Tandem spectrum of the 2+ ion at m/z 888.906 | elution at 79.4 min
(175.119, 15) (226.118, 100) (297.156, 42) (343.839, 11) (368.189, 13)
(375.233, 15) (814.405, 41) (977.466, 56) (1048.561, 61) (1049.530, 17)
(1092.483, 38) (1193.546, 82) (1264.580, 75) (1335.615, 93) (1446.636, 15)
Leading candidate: ESPQAATDYYFELSR (almost certain, 99%)
PTMs: none
Formula: C79H113N19O28
Intensity explained: 87%
Organism: Streptococcus mutans
Observed mass: 1775.797 Da
Order not shown by the fragments: E1-Q4, Y10-E12, L13-S14
Peak annotations: {"175.119": "y1", "226.118": "PQ internal", "297.156": "PQA internal", "368.189": "PQAA internal", "375.233": "y3", "814.405": "y6", "977.466": "y7", "1092.483": "y8", "1193.546": "y9", "1264.580": "y10", "1335.615": "y11", "1446.636": "y12-NH3"}

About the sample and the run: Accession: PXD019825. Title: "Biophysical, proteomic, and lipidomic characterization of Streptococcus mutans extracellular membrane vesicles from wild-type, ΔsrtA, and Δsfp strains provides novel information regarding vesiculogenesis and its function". Species of origin: Streptococcus mutans serotype C. Recorded for this sample: material: cytoplasmic membrane; medium: Terleckyj defined medium; genotype: sfp deletion. enzyme=trypsin. Run on Q Exactive HF.